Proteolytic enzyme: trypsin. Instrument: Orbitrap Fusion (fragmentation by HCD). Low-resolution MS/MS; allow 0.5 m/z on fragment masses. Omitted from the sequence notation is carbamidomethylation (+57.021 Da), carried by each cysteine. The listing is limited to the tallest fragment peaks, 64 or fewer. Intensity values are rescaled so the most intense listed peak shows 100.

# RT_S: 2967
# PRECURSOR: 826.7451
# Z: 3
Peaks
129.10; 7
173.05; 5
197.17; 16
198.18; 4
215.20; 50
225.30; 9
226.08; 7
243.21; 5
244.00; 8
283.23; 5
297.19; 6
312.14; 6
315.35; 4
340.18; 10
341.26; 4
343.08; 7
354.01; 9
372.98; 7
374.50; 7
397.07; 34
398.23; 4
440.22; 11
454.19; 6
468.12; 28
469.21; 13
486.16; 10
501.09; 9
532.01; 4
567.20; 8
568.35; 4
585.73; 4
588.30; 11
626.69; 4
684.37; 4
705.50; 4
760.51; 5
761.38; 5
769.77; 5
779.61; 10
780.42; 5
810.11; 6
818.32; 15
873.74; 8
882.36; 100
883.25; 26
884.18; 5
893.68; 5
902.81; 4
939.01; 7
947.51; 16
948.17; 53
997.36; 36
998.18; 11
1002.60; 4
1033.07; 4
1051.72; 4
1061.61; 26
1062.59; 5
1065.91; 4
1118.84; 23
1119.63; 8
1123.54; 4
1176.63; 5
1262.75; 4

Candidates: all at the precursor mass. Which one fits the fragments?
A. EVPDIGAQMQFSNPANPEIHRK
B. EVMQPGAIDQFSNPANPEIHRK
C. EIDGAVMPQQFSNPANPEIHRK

Option C, EIDGAVMPQQFSNPANPEIHRK.

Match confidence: 99%
Peak labels: 129.10 y1-H2O, 215.20 a2, 225.30 b2-H2O, 243.21 b2, 340.18 b3-H2O, 397.07 b4-H2O, 398.23 b4-H2O M+1, 440.22 y3, 468.12 b5-H2O, 486.16 b5, 567.20 b6-H2O, 588.30 y10++ or y15+++, 705.50 y12++, 761.38 y6-H2O, 779.61 y6, 780.42 y6 M+1, 882.36 y15++, 893.68 y7, 947.51 y16++ or y8-NH3, 997.36 y17++, 1061.61 y9, 1062.59 y9 M+1, 1118.84 y20++, 1262.75 y11